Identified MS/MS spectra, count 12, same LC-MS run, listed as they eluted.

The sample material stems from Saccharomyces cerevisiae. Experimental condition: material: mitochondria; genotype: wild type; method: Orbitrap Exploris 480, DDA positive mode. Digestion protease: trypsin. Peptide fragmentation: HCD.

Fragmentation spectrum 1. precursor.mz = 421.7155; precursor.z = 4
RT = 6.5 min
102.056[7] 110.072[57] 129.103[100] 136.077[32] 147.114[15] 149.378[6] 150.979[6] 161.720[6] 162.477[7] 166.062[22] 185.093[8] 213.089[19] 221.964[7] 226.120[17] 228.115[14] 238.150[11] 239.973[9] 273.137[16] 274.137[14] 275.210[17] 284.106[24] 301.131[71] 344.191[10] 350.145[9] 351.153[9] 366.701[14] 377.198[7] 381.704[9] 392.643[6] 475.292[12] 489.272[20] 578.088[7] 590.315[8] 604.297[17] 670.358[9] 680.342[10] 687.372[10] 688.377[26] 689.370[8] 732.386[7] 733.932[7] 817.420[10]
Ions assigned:
mz,ion
147.11,y_1
275.21,y_2
475.29,y_4
238.15,y_4++
590.32,y_5
687.37,y_6
344.19,y_6++
301.13,b_2
129.10,y_1-H2O
273.14,a_2
350.15,internal-HPD
102.06,E immonium
110.07,H immonium
136.08,Y immonium
Putative peptide: YHPDINKEPDAEKK
P(correct): 90%
Monoisotopic mass: 1682.8264 Da | Intensity explained: 54% | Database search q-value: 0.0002 | Residues the ladder does not order: Y1-H2, P3-E8, A11-E12

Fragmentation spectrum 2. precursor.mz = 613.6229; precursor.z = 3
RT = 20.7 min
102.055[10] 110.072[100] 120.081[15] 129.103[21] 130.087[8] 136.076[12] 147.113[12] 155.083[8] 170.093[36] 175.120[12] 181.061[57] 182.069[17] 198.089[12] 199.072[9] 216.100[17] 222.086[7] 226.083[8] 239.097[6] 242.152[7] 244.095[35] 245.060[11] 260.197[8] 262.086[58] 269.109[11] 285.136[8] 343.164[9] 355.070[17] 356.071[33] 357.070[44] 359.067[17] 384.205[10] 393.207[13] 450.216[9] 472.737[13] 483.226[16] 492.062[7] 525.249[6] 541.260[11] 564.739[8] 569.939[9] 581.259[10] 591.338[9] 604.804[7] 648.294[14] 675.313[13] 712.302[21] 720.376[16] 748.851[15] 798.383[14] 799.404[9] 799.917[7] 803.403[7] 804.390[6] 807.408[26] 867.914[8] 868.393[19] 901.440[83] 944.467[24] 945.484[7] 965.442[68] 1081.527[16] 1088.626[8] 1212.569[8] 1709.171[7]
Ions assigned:
mz,ion
175.12,y_1
591.34,y_5
720.38,y_6
807.41,y_7
944.47,y_8
472.74,y_8++
1081.53,y_9
1212.57,y_10
675.31,y_11++
748.85,y_12++
798.38,y_13++
244.10,b_2
343.16,b_3
226.08,b_2-H2O
216.10,a_2
384.21,internal-VFH
102.06,E immonium
110.07,H immonium
120.08,F immonium
Putative peptide: NEVFHMHHSETAMLR
P(correct): 99%
Monoisotopic mass: 1837.8352 Da | Intensity explained: 32% | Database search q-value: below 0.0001 | Residues the ladder does not order: N1-E2, T11-L14

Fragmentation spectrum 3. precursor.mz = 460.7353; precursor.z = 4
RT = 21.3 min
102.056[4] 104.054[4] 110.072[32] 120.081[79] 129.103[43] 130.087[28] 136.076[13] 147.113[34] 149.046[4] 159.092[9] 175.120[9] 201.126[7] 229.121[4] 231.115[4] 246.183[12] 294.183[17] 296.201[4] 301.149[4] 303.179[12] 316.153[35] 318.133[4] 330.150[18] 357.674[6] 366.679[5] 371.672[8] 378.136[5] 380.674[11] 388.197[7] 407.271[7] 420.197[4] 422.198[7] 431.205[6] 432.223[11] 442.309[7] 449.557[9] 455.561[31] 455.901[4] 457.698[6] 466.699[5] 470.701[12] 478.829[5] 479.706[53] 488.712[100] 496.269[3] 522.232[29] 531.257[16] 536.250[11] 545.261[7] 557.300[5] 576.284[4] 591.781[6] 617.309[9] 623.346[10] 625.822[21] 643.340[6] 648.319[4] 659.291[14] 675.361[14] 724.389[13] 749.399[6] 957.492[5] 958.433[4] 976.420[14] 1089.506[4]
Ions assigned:
mz,ion
175.12,y_1
303.18,y_2
432.22,y_3
957.49,y_8
557.30,y_9++
625.82,y_10++
675.36,y_11++
576.28,y_14+++
229.12,b_2
648.32,b_11++
422.20,y_7-NH3++
617.31,y_10-NH3++
201.13,a_2
316.15,a_3
102.06,E immonium
110.07,H immonium
120.08,F immonium
Putative peptide: IDDFVHRPSNNLEQR
P(correct): 99%
Monoisotopic mass: 1838.9024 Da | Intensity explained: 29% | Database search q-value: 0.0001 | Residues the ladder does not order: D3-F4, P8-N11
Probably mixed in: SRYDHTTDIFK [z=3] - y_1 147.11, y_2 294.18, y_3 407.27, b_4 522.23, y_5 623.35, b_5 659.29, y_6 724.39, b_8 976.42, b_9 1089.51

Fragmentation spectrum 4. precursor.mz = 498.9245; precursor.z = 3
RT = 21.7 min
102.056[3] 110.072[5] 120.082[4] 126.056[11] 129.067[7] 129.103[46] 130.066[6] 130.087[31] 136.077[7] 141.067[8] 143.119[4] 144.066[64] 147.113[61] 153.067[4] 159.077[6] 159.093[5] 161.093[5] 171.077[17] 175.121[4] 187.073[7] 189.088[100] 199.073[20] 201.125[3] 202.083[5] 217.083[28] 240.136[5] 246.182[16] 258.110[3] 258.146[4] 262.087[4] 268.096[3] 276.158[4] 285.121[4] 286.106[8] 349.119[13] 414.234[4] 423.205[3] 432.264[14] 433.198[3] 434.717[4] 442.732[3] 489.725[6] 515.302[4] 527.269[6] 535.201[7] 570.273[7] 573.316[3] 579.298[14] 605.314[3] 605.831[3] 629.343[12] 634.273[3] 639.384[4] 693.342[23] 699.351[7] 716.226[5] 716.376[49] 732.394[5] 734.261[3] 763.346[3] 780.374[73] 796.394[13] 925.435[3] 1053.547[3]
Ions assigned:
mz,ion
147.11,y_1
276.16,y_2
699.35,y_5
796.39,y_6
925.44,y_7
1053.55,y_8
527.27,y_8++
605.31,y_10++
187.07,b_2
129.10,y_1-H2O
130.09,y_1-NH3
130.07,y_2-NH3++
732.39,y_6-CH4SO
573.32,y_10-CH4SO++
159.08,a_2
258.15,a_3
102.06,E immonium
136.08,Y immonium
Putative peptide: ADVGVKEPM[+15.9949]YIEK
P(correct): 99%
Monoisotopic mass: 1493.7436 Da | Intensity explained: 27% | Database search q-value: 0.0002 | Residues the ladder does not order: A1-D2, G4-V5, M9-I11
Probably mixed in: DTSNM[+15.9949]WVK [z=2] - b_2 217.08, y_2 246.18, y_3 432.26, y_4 579.30, y_5 693.34, y_6 780.37

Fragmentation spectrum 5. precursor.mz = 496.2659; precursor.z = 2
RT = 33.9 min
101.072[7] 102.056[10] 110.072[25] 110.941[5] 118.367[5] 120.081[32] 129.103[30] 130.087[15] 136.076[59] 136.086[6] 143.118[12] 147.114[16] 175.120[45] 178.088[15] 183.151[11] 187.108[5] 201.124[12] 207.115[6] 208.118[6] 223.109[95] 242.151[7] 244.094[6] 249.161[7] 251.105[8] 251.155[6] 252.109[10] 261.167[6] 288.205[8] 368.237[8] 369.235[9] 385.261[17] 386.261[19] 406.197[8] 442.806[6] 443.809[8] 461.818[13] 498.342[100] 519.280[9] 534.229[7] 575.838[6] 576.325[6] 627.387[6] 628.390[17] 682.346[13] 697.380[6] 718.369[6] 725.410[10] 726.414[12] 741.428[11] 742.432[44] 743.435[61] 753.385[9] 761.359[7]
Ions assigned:
mz,ion
175.12,y_1
288.21,y_2
385.26,y_3
498.34,y_4
627.39,y_5
741.43,y_6
251.11,b_2
368.24,y_3-NH3
223.11,a_2
102.06,E immonium
136.08,Y immonium
Putative peptide: SYNELPLR
P(correct): 99%
Monoisotopic mass: 990.5134 Da | Intensity explained: 41% | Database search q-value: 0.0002 | Residues the ladder does not order: S1-Y2

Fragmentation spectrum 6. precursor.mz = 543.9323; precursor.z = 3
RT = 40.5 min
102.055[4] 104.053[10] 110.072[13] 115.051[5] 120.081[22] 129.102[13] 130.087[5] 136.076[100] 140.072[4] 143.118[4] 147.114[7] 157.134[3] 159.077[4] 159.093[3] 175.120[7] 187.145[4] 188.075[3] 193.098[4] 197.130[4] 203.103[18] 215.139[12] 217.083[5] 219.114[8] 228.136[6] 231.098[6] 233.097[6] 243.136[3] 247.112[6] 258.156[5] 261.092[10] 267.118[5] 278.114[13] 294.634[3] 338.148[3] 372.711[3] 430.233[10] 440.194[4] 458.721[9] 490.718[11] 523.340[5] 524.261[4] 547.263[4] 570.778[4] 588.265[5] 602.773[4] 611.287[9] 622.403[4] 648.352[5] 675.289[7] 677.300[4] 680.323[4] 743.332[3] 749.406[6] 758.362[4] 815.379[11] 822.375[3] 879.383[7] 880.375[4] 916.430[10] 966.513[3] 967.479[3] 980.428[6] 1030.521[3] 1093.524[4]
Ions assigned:
mz,ion
147.11,y_1
758.36,y_6
815.38,y_7
916.43,y_8
458.72,y_8++
129.10,y_1-H2O
130.09,y_1-NH3
104.05,M immonium
120.08,F immonium
136.08,Y immonium
Putative peptide: [-17.0265]-QFDNLLTGPM[+15.9949]FGYK
P(correct): 90%
Monoisotopic mass: 1628.7545 Da | Intensity explained: 39% | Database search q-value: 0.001 | Residues the ladder does not order: Q1-L6, P9-Y13
Probably mixed in: GGYMELTGFSHEM[+15.9949]R [z=3] - b_2 115.05, y_1 175.12, b_3 278.11, y_4 588.27, y_5 675.29, y_7 879.38, y_8 980.43, y_9 1093.52

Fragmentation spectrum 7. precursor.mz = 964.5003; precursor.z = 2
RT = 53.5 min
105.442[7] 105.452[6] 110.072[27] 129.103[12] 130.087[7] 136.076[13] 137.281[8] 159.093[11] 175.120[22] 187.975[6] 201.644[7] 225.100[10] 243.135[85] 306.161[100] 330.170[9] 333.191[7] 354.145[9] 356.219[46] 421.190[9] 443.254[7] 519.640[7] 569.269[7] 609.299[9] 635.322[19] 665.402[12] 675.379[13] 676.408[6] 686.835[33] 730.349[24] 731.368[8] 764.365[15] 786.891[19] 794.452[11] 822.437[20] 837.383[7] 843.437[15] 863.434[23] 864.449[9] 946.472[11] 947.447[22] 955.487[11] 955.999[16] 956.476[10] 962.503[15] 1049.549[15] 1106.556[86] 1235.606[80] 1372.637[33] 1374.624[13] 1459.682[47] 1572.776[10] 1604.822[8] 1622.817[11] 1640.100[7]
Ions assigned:
mz,ion
175.12,y_1
306.16,y_2
421.19,y_3
635.32,y_5
764.37,y_6
863.43,y_7
962.50,y_8
1106.56,y_10
1235.61,y_11
686.84,y_12++
1459.68,y_13
730.35,y_13++
1572.78,y_14
786.89,y_14++
843.44,y_15++
243.14,b_2
356.22,b_3
822.44,b_7
609.30,y_11-H2O++
675.38,b_6-H2O
1604.82,b_15-H2O
955.49,precursor-H2O++
225.10,internal-SH
330.17,internal-VET
354.15,internal-SHE
443.25,internal-EILS
110.07,H immonium
Putative peptide: LEILSHEGSVVETIDMR
P(correct): 99%
Monoisotopic mass: 1926.9721 Da | Intensity explained: 73% | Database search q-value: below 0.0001 | Residues the ladder does not order: L1-E2, G8-S9, T13-I14

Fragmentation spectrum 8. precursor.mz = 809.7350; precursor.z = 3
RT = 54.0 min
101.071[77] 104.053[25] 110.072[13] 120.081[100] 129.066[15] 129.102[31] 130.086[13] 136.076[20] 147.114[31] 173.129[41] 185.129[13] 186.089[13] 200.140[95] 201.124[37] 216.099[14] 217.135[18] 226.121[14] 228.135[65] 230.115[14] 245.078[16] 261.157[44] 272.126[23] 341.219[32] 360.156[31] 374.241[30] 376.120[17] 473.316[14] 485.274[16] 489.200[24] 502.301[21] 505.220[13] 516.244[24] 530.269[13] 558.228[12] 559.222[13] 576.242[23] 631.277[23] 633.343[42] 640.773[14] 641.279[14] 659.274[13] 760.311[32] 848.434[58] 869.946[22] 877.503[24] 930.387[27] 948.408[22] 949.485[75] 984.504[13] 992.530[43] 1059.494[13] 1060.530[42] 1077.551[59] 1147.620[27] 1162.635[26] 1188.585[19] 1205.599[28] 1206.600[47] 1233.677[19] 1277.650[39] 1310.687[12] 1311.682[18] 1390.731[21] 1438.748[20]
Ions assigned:
mz,ion
147.11,y_1
473.32,y_4
1147.62,y_11
1310.69,y_12
1438.75,y_14
869.95,y_18++
201.12,b_2
576.24,b_5
129.10,y_1-H2O
130.09,y_1-NH3
200.14,y_3-NH3++
558.23,b_5-H2O
173.13,a_2
228.14,internal-IGG
360.16,internal-SSQG
376.12,internal-MED
101.07,Q immonium
104.05,M immonium
136.08,Y immonium
1311.68,y_12 M+1
Putative peptide: SLMEDIGGSVGAYSSSQGVEGIRK
P(correct): 90%
Monoisotopic mass: 2426.1748 Da | Intensity explained: 35% | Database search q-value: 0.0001 | Residues the ladder does not order: S1-L2, M3-D5, G7-V10, G11-A12, S14-E20, G21-R23

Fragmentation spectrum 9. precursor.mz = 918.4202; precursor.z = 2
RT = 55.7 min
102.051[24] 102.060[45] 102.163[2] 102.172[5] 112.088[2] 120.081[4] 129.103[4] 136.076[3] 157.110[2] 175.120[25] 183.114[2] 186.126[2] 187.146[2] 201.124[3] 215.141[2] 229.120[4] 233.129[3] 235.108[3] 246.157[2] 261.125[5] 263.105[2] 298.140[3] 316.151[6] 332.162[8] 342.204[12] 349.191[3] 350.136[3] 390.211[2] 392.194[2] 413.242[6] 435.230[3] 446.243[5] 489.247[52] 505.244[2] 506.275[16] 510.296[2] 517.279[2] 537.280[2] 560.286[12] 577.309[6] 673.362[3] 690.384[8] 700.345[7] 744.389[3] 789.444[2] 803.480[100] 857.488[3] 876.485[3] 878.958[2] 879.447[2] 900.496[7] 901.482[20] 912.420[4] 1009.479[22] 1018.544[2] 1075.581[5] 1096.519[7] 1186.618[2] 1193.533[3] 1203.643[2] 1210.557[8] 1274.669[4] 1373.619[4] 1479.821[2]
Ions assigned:
mz,ion
175.12,y_1
390.21,y_3
537.28,y_4
700.35,y_5
912.42,y_7
1009.48,y_8
505.24,y_8++
1096.52,y_9
1210.56,y_10
1373.62,y_11
201.12,b_2
316.15,b_3
157.11,y_1-H2O
1193.53,y_10-NH3
183.11,b_2-H2O
298.14,b_3-H2O
350.14,internal-SDF
112.09,R-NH3 immonium
120.08,F immonium
136.08,Y immonium
Putative peptide: LSDFYNSPPDYFTNR
P(correct): 99%
Monoisotopic mass: 1834.8162 Da | Intensity explained: 22% | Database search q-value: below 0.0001 | Residues the ladder does not order: L1-S2, P9-D10, T13-N14

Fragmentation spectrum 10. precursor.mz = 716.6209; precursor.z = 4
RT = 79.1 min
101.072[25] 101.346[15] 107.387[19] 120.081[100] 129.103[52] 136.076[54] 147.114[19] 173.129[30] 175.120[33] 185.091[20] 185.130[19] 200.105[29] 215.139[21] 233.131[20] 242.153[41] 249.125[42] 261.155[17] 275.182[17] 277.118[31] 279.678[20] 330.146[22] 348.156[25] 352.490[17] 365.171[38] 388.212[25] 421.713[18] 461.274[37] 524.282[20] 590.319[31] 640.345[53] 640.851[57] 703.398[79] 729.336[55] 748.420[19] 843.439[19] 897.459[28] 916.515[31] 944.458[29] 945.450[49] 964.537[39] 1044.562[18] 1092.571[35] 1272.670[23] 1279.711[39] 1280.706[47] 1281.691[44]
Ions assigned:
mz,ion
147.11,y_1
261.16,y_2
461.27,y_4
590.32,y_5
703.40,y_6
916.52,y_8
1044.56,y_9
388.21,b_3
729.34,b_6
365.17,b_6++
421.71,b_7++
129.10,y_1-H2O
330.15,internal-PYS-H2O
348.16,internal-PYS
101.07,Q immonium
136.08,Y immonium
Putative peptide: HHLPEDITTIDPYSLSQNVIESLNK
P(correct): 90%
Monoisotopic mass: 2862.4400 Da | Intensity explained: 36% | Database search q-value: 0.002 | Residues the ladder does not order: H1-L3, P4-D6, T8-S16, N18-V19, S22-L23

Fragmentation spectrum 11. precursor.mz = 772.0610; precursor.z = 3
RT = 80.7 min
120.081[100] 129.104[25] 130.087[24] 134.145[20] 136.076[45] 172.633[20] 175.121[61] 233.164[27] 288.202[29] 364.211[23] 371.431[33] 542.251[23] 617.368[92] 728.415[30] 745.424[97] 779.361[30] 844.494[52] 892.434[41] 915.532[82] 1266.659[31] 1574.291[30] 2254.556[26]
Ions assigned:
mz,ion
175.12,y_1
288.20,y_2
617.37,y_5
745.42,y_6
844.49,y_7
915.53,y_8
779.36,b_6
892.43,b_7
364.21,y_6-H2O++
120.08,F immonium
136.08,Y immonium
Putative peptide: AYHFLM[+15.9949]LFDSSAAVQSEILR
P(correct): 90%
Monoisotopic mass: 2313.1464 Da | Intensity explained: 69% | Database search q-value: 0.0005 | Residues the ladder does not order: A1-M6, F8-A12, S16-I18

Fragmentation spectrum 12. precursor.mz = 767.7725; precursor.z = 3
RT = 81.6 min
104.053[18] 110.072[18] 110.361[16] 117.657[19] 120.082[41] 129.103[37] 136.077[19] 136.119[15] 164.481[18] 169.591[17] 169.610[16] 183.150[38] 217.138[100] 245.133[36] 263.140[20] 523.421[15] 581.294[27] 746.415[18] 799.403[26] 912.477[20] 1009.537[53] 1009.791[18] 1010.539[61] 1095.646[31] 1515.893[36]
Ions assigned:
mz,ion
581.29,y_5
799.40,y_7
912.48,y_8
1009.54,y_9
245.13,b_2
129.10,y_1-H2O
217.14,a_2
104.05,M immonium
120.08,F immonium
1010.54,y_9 M+1
Putative peptide: MILEATKPPIVVPIFATGFEK
P(correct): 90%
Monoisotopic mass: 2300.2854 Da | Intensity explained: 57% | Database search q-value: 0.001 | Residues the ladder does not order: M1-I2, L3-V12, F15-A16, T17-K21